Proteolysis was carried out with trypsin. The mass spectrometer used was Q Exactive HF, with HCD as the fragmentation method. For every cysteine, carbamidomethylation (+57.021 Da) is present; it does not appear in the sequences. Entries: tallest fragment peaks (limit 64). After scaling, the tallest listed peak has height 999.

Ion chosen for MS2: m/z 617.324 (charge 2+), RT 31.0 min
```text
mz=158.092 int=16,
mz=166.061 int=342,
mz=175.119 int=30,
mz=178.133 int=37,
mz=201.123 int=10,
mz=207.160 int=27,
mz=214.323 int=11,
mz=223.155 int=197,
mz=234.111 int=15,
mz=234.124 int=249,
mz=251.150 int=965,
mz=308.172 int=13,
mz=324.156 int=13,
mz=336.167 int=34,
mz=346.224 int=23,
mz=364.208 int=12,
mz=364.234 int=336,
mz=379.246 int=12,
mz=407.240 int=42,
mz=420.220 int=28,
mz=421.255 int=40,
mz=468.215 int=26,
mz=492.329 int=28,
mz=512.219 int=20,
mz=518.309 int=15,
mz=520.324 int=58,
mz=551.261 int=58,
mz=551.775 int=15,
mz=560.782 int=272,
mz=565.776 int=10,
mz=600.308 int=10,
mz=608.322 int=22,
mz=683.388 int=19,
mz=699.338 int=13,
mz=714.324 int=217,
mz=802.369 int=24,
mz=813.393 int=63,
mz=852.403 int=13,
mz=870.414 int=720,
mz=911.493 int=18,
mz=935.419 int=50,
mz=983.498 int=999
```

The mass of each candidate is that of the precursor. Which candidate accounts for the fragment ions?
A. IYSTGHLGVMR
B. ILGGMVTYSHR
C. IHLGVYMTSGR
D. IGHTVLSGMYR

C
Counting the matched b and y ions gives 2 for A, 2 for B, 13 for C and 3 for D.

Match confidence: 99%
Labelled peaks: 983.498 (y9), 251.150 (b2), 870.414 (y8), 364.234 (b3), 560.782 (y10 2+), 714.324 (y6), 223.155 (a2), 813.393 (y7), 551.261 (y5), 520.324 (b5), 407.240 (int(HLGV)), 421.255 (b4), 175.119 (y1), 492.329 (a5), 420.220 (y4), 346.224 (b3-H2O), 608.322 (precursor-H2O 2+), 683.388 (b6), 158.092 (y1-NH3), 551.775 (y10-H2O 2+), 852.403 (y8-H2O), 308.172 (int(HLG))